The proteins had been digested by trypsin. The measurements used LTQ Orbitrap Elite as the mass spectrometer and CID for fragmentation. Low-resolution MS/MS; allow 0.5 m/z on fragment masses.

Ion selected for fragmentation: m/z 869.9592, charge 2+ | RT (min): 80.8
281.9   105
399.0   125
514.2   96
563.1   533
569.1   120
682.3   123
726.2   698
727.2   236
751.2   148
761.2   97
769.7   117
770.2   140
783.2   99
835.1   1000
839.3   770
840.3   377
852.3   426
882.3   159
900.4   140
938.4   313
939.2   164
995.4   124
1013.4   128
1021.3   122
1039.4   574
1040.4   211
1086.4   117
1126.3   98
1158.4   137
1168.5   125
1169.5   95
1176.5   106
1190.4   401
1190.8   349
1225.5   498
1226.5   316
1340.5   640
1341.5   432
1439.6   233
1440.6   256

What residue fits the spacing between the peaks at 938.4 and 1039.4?
A gap of 101.0 fits threonine (T), residue mass 101.0.

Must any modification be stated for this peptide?
No modification to report.

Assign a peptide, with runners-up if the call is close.
#1 ISVVDGETVLYSEVTK (very strong)

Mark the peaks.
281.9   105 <b3-H2O>
399.0   125 <b4>
514.2   96 <b5>
563.1   533 <y5>
569.1   120 <?>
682.3   123 <b7-H2O>
726.2   698 <y6>
727.2   236 <y6 13C>
751.2   148 <?>
761.2   97 <?>
769.7   117 <y14²⁺>
770.2   140 <?>
783.2   99 <b8-H2O>
835.1   1000 <?>
839.3   770 <y7>
840.3   377 <y7 13C>
852.3   426 <?>
882.3   159 <b9-H2O>
900.4   140 <b9>
938.4   313 <y8>
939.2   164 <y8 13C>
995.4   124 <b10-H2O>
1013.4   128 <b10>
1021.3   122 <?>
1039.4   574 <y9>
1040.4   211 <y9 13C>
1086.4   117 <?>
1126.3   98 <?>
1158.4   137 <b11-H2O>
1168.5   125 <y10>
1169.5   95 <y10 13C>
1176.5   106 <b11>
1190.4   401 <?>
1190.8   349 <?>
1225.5   498 <y11>
1226.5   316 <y11 13C>
1340.5   640 <y12>
1341.5   432 <y12 13C>
1439.6   233 <y13>
1440.6   256 <y13 13C>

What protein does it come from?
Lipoprotein (CUJ84_Chr000726, A0A2K9YYR2, Rhizobium leguminosarum), residues 158 to 173; number of other genes with the same peptide: 9.

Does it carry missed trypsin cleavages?
The peptide contains none.